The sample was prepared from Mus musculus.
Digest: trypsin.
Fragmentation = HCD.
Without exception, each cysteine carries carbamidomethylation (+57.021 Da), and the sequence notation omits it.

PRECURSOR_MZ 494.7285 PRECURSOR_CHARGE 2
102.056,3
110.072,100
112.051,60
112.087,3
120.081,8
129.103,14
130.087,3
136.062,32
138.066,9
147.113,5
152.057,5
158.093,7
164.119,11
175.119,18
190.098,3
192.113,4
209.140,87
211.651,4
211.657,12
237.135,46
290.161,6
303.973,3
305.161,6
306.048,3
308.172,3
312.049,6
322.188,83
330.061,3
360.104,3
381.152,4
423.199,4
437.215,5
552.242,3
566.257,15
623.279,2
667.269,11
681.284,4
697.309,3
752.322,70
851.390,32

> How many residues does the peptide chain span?
Length: 8 residues.

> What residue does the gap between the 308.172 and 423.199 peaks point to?
With a residue mass of 115.027, aspartate (D) matches the gap of 115.027.

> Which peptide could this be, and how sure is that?
HVADEDFR (high, 99%)

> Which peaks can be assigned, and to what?
m/z 110.072: imm. H
m/z 209.140: a2
m/z 322.188: y2
m/z 752.322: y6
m/z 237.135: b2
m/z 851.390: y7
m/z 175.119: y1
m/z 566.257: y4
m/z 667.269: b6
m/z 120.081: imm. F
m/z 158.093: y1-NH3
m/z 305.161: y2-NH3
m/z 290.161: b3-H2O
m/z 437.215: y3
m/z 681.284: y5
m/z 423.199: b4
m/z 102.056: imm. E
m/z 552.242: b5
m/z 112.087: imm. R-NH3
m/z 308.172: b3
m/z 360.104: internal-DED

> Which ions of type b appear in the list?
b2, b3, b4, b5 and b6.

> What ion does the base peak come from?
The ion observed at m/z 110.072 is imm. H. It represents the immonium ion of histidine.